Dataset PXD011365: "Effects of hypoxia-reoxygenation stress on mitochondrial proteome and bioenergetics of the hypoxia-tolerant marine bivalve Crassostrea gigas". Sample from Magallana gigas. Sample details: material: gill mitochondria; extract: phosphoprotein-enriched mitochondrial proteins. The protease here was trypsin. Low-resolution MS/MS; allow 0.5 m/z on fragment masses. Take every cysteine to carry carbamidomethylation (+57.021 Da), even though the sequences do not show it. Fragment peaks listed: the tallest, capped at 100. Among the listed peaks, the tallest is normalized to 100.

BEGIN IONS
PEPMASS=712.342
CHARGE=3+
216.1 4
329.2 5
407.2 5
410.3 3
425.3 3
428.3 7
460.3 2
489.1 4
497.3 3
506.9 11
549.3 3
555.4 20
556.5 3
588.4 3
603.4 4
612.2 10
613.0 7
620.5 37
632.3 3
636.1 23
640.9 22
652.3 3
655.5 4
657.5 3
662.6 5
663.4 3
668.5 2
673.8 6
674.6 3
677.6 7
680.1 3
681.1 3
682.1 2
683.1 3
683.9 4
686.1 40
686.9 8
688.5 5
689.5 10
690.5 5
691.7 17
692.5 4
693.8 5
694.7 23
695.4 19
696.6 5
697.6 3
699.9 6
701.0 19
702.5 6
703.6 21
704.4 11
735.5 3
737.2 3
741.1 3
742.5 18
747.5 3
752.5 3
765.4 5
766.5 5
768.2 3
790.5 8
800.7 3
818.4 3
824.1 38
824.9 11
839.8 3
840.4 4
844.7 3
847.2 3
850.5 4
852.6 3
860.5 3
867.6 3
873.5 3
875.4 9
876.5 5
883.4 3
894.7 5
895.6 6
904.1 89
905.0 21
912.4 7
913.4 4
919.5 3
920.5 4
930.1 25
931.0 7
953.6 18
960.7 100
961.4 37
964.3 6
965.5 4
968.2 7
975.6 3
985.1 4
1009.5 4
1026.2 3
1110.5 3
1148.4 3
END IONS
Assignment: SQICYLFNPHPSTWSAAR (almost certain, 99%)
Chemical formula: C96H139N27O27S | Monoisotopic mass: 2134.0054 Da | Backbone bonds with an ion: 9 of 17 | Protein match: Macrophage mannose receptor 1 (A0A8W8K803) | Position in protein: 518-535
Fragment matches: 216.1 [b(2)], 329.2 [b(3)], 506.9 [y(9)^2], 555.4 [y(10)^2], 612.2 [y(11)^2], 640.9 [y(16)^3], 652.3 [b(5)], 686.1 [y(12)^2], 742.5 [y(13)^2], 765.4 [b(6)], 824.1 [y(14)^2], 875.4 [y(8)], 876.5 [y(8)+i], 904.1 [y(15)^2], 912.4 [b(7)], 913.4 [b(7)+i], 960.7 [y(16)^2]